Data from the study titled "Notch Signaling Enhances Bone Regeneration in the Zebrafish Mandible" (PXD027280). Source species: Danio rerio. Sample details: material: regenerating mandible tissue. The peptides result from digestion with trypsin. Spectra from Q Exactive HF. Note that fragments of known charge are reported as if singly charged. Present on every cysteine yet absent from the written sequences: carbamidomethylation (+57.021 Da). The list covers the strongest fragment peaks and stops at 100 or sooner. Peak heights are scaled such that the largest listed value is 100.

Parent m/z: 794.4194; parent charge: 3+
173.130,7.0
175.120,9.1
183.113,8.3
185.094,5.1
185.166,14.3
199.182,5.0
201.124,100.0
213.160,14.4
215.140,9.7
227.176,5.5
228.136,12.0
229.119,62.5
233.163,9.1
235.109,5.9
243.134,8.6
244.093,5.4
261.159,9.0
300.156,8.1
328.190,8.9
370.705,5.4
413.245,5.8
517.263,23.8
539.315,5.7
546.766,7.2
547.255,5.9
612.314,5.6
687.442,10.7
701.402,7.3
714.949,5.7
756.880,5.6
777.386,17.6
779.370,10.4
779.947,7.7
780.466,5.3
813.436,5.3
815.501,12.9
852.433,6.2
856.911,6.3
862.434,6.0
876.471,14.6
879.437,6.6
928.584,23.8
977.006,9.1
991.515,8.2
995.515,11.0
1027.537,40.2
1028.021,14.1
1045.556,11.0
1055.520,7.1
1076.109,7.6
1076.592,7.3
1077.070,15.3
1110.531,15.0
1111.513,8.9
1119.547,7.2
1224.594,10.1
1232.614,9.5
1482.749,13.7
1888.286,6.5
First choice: DIVTSNGVIHLIDQVLM[+15.9949]PDSAK - 0.90
Modified residues: oxidation on M17 | Chemical formula: C103H173N27O35S | Monoisotopic mass: 2380.2308 Da | Error: +2.3 ppm | Explained intensity: 53% | Bonds covered: 9 of 21 | Species: Danio rerio
Identified fragments: 185.166 IV-CO internal; 199.182 LI-CO internal; 201.124 a2; 213.160 IV internal; 227.176 LI internal; 228.136 QV internal; 229.119 b2; 244.093 DQ internal; 328.190 b3; 517.263 y5; 777.386 y7; 876.471 y16²⁺; 977.006 y18²⁺; 1027.537 y19²⁺; 1077.070 y20²⁺; 1119.547 y10; 1232.614 y11; 1482.749 y13